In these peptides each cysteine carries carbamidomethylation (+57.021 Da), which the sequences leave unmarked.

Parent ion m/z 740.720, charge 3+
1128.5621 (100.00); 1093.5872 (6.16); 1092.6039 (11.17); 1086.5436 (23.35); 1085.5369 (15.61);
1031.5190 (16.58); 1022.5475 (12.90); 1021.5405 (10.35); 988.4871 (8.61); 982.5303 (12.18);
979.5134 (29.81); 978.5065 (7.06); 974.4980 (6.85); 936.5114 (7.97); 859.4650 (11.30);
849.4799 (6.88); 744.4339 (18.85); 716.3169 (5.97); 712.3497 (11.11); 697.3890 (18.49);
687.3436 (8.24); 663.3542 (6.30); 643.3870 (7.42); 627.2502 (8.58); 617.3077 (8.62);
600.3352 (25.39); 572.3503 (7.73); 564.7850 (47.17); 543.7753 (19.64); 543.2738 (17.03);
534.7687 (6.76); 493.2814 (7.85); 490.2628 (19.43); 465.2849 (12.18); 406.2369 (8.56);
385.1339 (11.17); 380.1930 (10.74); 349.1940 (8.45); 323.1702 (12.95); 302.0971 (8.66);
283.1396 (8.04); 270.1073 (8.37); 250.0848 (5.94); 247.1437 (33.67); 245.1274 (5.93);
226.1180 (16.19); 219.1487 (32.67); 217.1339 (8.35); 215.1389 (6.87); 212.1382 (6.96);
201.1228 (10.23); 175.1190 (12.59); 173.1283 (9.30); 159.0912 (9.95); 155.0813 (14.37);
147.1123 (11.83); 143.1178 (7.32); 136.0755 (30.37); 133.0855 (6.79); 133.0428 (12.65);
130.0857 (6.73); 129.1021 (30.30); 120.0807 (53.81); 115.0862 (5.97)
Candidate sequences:
- [Carbamyl]-SLKVEPPQGIPGDDTALNGIR | highly likely
Monoisotopic mass: 2219.1546 Da | Cleavages seen: 11 of 20 | Protein: Vitelline membrane outer layer protein 1 homolog (VMO1, Q7Z5L0) | Position in protein: 63-83 | Taxon: Homo sapiens | Neutral mass: 2219.138 Da | Residues the ladder does not order: S1-E5, P7-G9, L17-I20
Peak assignments:
mz,ion
175.1190,y1
572.3503,y5
643.3870,y6
744.4339,y7
859.4650,y8
974.4980,y9
1031.5190,y10
1128.5621,y11
564.7850,y11²⁺
600.3352,b5
697.3890,b6
349.1940,b6²⁺
979.5134,b9
490.2628,b9²⁺
1092.6039,b10
226.1180,b2-H2O
270.1073,int PGD
283.1396,int PQG
323.1702,int PPQ
380.1930,int PPQG
385.1339,int PGDD

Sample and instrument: Biological source: Homo sapiens. Experimental condition: material: urine; clinical group: healthy; extract: protein fraction (ultrafiltration retentate, digested); fraction: fraction 3-5; method: LC-MS/MS, Q Exactive. Peptide fragmentation: HCD.